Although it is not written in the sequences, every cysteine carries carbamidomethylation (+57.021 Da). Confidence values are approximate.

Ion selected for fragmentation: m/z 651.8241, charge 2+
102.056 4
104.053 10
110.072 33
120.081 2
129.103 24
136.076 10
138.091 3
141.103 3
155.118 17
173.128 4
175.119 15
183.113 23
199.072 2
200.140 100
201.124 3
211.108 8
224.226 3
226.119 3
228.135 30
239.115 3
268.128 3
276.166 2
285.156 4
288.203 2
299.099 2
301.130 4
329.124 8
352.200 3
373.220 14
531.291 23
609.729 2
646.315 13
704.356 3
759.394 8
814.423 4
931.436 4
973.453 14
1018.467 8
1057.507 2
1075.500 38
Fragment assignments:
175.12	y1 +R
276.17	y2 +T
373.22	y3 +P
531.29	y5 +GT
646.32	y6 +D
759.39	y7 +L
931.44	y9 +GD
1018.47	y10 +S
1075.50	y11 +G
228.14	b2 +NL
285.16	b3 +G
1057.51	y11-H2O
211.11	b2-NH3
268.13	b3-NH3
200.14	a2
Peptide: NLGSGDLDGTPTR
Confidence in the match: high
Formula: C52H87N17O22; Calculated mass: 1301.6212 Da; Precursor error: +9.6 ppm; Share of listed intensity explained: 59%; Neutral mass: 1301.634 Da; Stretches of unproven order: N1-L2, G5-D6, G9-T10

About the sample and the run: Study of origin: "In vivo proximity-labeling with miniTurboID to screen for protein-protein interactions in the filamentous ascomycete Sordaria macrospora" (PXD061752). This one is from Sordaria macrospora. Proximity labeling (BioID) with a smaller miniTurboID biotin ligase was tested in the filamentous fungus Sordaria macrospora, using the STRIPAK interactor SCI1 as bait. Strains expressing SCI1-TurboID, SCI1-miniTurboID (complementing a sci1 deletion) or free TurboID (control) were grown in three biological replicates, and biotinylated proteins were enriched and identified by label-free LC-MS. Sample conditions: material: mycelium, biotin affinity-enriched proteins; medium: Biomalt maize medium. The proteins had been digested by trypsin. MS instrument: Q Exactive HF. Processing: isotope clusters collapsed and converted to charge 1; other peaks left as measured.